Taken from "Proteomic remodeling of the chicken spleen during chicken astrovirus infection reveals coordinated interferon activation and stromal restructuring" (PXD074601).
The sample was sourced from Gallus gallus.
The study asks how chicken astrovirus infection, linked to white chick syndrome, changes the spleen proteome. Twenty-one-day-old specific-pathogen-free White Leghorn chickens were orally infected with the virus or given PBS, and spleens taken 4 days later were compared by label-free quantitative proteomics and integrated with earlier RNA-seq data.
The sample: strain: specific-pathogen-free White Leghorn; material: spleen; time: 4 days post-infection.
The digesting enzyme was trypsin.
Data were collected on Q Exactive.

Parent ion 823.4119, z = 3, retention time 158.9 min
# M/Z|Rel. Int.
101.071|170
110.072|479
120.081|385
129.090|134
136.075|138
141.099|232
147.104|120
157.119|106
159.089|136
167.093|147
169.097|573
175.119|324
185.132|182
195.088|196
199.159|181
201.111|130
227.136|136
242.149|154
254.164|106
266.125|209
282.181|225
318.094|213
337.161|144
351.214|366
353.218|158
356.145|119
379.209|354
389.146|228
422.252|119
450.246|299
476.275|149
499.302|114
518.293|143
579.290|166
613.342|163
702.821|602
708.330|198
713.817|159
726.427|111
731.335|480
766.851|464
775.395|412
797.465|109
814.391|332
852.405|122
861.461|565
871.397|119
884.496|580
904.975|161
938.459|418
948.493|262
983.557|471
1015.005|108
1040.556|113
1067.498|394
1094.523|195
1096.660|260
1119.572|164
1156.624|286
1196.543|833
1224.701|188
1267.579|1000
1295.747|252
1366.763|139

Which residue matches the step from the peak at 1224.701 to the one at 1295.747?
The difference is 71.046, which corresponds to alanine (A), residue mass 71.037.

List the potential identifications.
AC[+45.9877]PAIASSPEEAAQLVSALHSLTR
Conf.: confident, 98%

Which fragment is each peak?
ion	m/z
imm Q	101.071
imm H	110.072
y1	175.119
int PAI	282.181
b3	318.094
int PAIA	353.218
int PEE	356.145
y5	613.342
y6	726.427
y7	797.465
y16(2+)	861.461
y8	884.496
y17(2+)	904.975
y18(2+)	948.493
y9	983.557
y20(2+)	1040.556
y10	1096.660
y11	1224.701
y12	1295.747
y13	1366.763
Likely also present: IAGHAEEYGAETLER (2+), giving b3 242.149, b4 379.209, b5 450.246, y4 518.293, b6 579.290, b7 708.330, y7 775.395, b8 871.397, y8 938.459, y9 1067.498, y10 1196.543, y11 1267.579